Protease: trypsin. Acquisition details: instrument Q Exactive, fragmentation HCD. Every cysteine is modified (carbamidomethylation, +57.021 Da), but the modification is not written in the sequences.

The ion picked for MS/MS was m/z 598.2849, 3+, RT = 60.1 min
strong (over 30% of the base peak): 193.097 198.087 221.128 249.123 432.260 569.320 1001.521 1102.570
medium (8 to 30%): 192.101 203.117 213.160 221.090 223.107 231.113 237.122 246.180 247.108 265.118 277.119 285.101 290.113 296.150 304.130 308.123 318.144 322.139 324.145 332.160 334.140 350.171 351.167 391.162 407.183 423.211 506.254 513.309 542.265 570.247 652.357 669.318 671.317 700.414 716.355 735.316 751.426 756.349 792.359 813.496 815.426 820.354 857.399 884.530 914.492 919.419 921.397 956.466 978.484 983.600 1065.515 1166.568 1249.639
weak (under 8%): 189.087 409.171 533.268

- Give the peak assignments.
  b3-H2O: 198.087
y2: 246.180
int. SGY-H2O: 290.113
int. GYT-H2O: 304.130
int. SGY: 308.123
int. GYT: 322.139
y5-NH3++: 350.171
int. SGYT: 409.171
int. HWV: 423.211
y3: 432.260
y8++: 533.268
y4: 569.320
int. VM[Oxidation]HW: 570.247
y5-CH4SO: 652.357
y5: 716.355
y6-CH4SO: 751.426
y6: 815.426
y7-CH4SO: 914.492
y7: 978.484
y8-CH4SO: 1001.521
y8: 1065.515
y9-CH4SO: 1102.570
y9: 1166.568
y10-CH4SO: 1249.639

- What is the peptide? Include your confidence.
  ASGYTFTSYVM[Oxidation]HWVK (confidence 0.99)